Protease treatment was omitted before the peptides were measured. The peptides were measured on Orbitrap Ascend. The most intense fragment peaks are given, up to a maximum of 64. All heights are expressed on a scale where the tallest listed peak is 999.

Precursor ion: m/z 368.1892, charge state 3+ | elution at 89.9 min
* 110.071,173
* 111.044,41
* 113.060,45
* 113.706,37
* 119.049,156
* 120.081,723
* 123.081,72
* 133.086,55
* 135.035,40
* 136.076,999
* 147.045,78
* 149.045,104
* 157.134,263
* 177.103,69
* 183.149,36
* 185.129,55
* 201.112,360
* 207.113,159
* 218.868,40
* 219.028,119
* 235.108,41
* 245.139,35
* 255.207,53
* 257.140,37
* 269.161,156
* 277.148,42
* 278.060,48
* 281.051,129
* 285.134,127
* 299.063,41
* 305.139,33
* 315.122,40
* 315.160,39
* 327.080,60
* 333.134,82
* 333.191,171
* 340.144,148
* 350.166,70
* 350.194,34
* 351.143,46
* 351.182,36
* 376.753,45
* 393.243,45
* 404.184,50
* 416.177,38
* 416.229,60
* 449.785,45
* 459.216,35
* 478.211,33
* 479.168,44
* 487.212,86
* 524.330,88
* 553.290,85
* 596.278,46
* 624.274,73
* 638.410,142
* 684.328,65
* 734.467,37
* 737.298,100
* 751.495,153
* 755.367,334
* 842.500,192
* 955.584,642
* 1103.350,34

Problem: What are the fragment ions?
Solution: 136.08 = immonium Y, 120.08 = immonium F, 755.37 = y6+, 110.07 = immonium H, 207.11 = a2+, 269.16 = y2+, 340.14 = internal-AMH, 487.21 = internal-AMHF, 553.29 = y4+, 684.33 = y5+, 416.23 = y3+, 277.15 = y4++, 235.11 = b2+, 416.18 = internal-MHF

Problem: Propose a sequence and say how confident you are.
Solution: YAIAMHFHL
ID confidence: secure

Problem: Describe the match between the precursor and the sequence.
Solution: The calculated value is m/z 368.1883, and the resulting error is +2.5 ppm.